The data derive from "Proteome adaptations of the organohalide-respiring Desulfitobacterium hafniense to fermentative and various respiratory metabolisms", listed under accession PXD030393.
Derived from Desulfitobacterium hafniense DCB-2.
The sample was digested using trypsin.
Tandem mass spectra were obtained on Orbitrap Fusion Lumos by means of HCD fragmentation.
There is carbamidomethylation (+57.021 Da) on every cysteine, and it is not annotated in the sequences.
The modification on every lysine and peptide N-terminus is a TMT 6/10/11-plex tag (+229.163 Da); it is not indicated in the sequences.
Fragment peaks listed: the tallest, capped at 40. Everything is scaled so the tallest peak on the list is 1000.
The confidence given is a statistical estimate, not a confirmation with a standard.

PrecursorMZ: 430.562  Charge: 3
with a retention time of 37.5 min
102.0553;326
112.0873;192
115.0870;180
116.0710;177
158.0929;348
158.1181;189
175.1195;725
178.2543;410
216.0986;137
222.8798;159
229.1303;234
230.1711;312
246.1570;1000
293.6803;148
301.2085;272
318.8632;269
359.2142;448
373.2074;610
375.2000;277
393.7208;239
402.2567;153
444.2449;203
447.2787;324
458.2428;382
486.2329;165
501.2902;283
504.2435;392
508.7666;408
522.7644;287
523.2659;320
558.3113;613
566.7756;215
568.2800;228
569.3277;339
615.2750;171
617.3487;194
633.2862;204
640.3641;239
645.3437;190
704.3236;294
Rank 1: AERAEEEAR (99%)
PTMs: only the fixed ones; Elemental formula: C49[13C]4H89N16[15N]O20; Matched intensity: 57%; Bonds covered: 7 of 8; From protein: Global transcriptional regulator CodY (codY, B8FRG7); Position in protein: 161-169; Species: Desulfitobacterium hafniense
Ions assigned:
102.0553;326 = imm. E
112.0873;192 = imm. R-NH3
115.0870;180 = ?
116.0710;177 = ?
158.0929;348 = y1-NH3
158.1181;189 = ?
175.1195;725 = y1
178.2543;410 = ?
216.0986;137 = ?
222.8798;159 = ?
229.1303;234 = y2-NH3
230.1711;312 = tag ion
246.1570;1000 = y2
293.6803;148 = b3^2+
301.2085;272 = b1
318.8632;269 = ?
359.2142;448 = ?
373.2074;610 = ?
375.2000;277 = y3
393.7208;239 = b5^2+
402.2567;153 = a2
444.2449;203 = ?
447.2787;324 = ?
458.2428;382 = b6^2+
486.2329;165 = y4-H2O
501.2902;283 = ?
504.2435;392 = y4
508.7666;408 = ?
522.7644;287 = b7^2+
523.2659;320 = b7^2+ M+1
558.3113;613 = ?
566.7756;215 = ?
568.2800;228 = ?
569.3277;339 = b3-NH3
615.2750;171 = y5-H2O
617.3487;194 = ?
633.2862;204 = y5
640.3641;239 = b4-NH3
645.3437;190 = ?
704.3236;294 = y6